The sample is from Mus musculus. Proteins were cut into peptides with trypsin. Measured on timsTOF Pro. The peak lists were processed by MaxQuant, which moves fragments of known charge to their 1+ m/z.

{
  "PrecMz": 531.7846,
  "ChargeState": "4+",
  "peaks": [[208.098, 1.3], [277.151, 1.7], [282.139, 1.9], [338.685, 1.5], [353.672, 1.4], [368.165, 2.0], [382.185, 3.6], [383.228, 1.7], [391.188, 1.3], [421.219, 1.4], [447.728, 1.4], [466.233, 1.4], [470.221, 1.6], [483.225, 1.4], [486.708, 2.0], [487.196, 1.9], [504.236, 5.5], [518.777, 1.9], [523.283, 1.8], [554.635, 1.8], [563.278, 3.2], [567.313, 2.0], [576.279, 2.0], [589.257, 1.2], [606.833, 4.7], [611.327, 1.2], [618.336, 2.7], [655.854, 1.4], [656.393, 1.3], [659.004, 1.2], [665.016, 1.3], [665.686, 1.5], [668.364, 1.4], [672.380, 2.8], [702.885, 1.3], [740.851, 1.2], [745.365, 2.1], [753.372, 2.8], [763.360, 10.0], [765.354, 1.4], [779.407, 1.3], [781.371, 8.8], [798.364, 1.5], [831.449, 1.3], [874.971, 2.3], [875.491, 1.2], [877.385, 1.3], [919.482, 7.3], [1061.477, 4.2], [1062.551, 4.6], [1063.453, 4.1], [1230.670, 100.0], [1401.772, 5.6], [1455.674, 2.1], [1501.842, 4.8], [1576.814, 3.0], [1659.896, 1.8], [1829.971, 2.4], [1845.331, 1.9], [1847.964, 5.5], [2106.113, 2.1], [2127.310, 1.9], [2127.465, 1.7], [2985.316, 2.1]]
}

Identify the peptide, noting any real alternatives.
IYTSGTTGLPK[hydroxyisobutyryl]AATINHHR
Est. probability: 0.90

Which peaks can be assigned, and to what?
b(2) at 277.15 | y(4)++ at 282.14 | y(5)++ at 338.69 | int(PK[hydroxyisobutyryl]A) at 383.23 | y(4) at 563.28 | y(9)++ at 567.31 | y(10)-H2O++ at 606.83 | y(11)++ at 672.38 | a(8) at 753.37 | b(8)-H2O at 763.36 | b(8) at 781.37 | y(8) at 919.48 | y(10) at 1230.67 | y(15) at 1659.90 | y(17)-H2O at 1829.97 | y(17) at 1847.96

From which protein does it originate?
Long-chain fatty acid transport protein 2 (Slc27a2, O35488), residues 223 to 241.

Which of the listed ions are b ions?
b2 and b8.